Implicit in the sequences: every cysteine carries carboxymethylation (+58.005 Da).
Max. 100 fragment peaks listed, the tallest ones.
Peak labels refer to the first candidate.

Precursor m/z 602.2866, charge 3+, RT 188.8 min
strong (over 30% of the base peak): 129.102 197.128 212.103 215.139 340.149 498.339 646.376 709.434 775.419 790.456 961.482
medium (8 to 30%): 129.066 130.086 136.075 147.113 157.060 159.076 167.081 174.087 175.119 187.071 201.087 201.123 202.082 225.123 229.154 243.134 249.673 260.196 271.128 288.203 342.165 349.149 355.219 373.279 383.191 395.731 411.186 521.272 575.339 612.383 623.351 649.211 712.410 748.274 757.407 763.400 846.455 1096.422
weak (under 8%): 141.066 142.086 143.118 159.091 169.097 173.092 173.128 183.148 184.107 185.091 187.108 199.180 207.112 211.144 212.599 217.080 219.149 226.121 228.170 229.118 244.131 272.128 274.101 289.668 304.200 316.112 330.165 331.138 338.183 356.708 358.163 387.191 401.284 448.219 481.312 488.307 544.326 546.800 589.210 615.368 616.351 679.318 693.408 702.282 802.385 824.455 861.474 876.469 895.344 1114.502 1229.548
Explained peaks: y1 +R at 175.119, y2 +I at 288.203, y3 +L at 401.284, y4 +P at 498.339, y4++ at 249.673, y5 +N at 612.383, y6 +P at 709.434, y6++ at 355.219, y7 +D at 824.455, y9 +CE at 1114.502, y10 +D at 1229.548, y11++ +K at 679.318, y13++ +FV at 802.385, b2 +NS at 202.082, b3 +F at 349.149, b4 +V at 448.219, b9 at 1096.422, y4-NH3 at 481.312, b3-H2O at 331.138, a2 at 174.087
Best match: NSFVKDCEDPNPLIR, 0.99
PTMs: only the fixed ones
Theoretical neutral mass: 1803.8461 Da
Mass error: -4.5 ppm
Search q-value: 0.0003
Termini: one end was not made by the enzyme
Order not fixed by the main ion series: N1-S2, C7-E8

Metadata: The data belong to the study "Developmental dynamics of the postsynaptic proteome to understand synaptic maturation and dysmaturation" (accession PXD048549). Species in the dataset: Callithrix jacchus and Mus musculus. Sample conditions: health: normal; time: adult; extract: postsynaptic density fraction. The digest was prepared with trypsin. Acquisition details: instrument Q Exactive HF-X, fragmentation HCD.